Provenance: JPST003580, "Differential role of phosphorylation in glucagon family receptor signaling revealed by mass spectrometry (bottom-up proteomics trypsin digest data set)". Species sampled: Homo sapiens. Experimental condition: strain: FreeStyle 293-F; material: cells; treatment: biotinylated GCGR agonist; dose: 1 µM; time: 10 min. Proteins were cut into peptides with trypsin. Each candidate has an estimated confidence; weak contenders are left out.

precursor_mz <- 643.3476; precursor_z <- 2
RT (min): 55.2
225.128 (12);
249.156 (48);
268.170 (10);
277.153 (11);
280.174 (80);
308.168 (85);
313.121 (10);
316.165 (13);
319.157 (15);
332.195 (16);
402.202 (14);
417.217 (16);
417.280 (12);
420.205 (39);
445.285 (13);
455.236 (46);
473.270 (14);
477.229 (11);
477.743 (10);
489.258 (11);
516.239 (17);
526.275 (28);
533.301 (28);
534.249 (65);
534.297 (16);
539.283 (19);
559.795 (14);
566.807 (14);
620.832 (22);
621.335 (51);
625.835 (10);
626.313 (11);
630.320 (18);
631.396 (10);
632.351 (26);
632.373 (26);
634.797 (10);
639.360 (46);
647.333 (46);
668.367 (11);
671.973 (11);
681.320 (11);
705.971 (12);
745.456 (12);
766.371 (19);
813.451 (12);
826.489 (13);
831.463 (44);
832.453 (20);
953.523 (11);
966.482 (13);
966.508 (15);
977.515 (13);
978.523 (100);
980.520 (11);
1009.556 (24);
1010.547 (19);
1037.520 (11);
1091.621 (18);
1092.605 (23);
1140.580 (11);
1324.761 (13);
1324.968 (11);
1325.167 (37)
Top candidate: [Carbamidomethyl]-HLFAILGGSEGK, medium, 65%; else H[Carbamidomethyl]LFAILGGSEGK, very low, 20%
Positional isomers that this scan does not fully resolve.
Protein's organism: Homo sapiens
Precursor neutral mass: 1284.681 Da
Assigned peaks under the best match: 280.17 a(2); 308.17 b(2); 332.20 internal-LFA; 402.20 y(4)-H2O; 420.21 y(4); 455.24 b(3); 477.23 y(5); 516.24 y(6)-H2O; 526.28 b(4); 534.25 y(6); 630.32 y(7)-NH3; 639.36 b(5); 647.33 y(7); 813.45 y(9)-H2O; 831.46 y(9); 953.52 b(9); 978.52 y(10); 1091.62 y(11)